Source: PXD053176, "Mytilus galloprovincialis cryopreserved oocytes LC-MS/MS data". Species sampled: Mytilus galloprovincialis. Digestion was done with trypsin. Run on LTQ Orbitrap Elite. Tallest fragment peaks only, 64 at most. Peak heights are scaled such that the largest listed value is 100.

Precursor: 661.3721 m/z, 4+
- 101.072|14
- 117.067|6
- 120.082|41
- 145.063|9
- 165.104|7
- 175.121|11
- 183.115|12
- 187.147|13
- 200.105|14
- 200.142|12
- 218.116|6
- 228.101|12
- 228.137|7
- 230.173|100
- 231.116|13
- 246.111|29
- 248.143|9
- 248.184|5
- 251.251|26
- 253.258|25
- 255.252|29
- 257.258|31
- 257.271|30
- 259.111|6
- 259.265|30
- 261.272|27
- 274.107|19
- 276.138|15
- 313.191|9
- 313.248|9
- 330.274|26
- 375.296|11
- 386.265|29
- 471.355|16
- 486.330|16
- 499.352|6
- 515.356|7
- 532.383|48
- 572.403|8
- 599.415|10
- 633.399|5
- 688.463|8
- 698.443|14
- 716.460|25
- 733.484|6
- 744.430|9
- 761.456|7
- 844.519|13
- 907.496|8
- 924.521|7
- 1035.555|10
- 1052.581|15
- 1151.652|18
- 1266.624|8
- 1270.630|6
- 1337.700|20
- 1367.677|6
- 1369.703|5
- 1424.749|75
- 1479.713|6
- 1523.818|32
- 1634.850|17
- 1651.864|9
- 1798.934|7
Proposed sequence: SGTLK[TMT6plex]QFQVSGEVQYNDK[TMT6plex]R
Assignment confidence: very strong
Monoisotopic mass: 2641.4230 Da; Mass error: +13.7 ppm; Bond coverage: 12 of 18; Source protein: VWFD domain-containing protein (MGAL_10B092382A, A0A8B6HNF8); Protein positions: 1216-1234; Organism: Mytilus galloprovincialis; Observed mass: 2641.459 Da; Order not shown by the fragments: S1-G2, L4-K5, F7-Q8, S10-E12, N16-D17
Peak annotations: 175.121 y(1) +R; 532.383 y(2) +K[TMT6plex]; 761.456 y(4) +ND; 924.521 y(5) +Y; 1052.581 y(6) +Q; 1151.652 y(7) +V; 1424.749 y(10) +SGE; 1523.818 y(11) +V; 145.063 b(2) +SG; 246.111 b(3) +T; 716.460 b(5) +LK[TMT6plex]; 844.519 b(6) +Q; 515.356 y(2)-NH3; 744.430 y(4)-NH3; 907.496 y(5)-NH3; 1035.555 y(6)-NH3; 1634.850 y(12)-NH3; 228.101 b(3)-H2O; 698.443 b(5)-H2O; 117.067 a(2); 218.116 a(3); 688.463 a(5); 200.142 int(QV-CO); 228.137 int(QV); 248.143 int(QF-CO); 274.107 int(SGE); 276.138 int(QF); 471.355 int(LK[TMT6plex]); 486.330 int(K[TMT6plex]Q); 572.403 int(TLK[TMT6plex]); 599.415 int(LK[TMT6plex]Q); 633.399 int(K[TMT6plex]QF); 101.072 imm. Q; 120.082 imm. F; 230.173 intact tag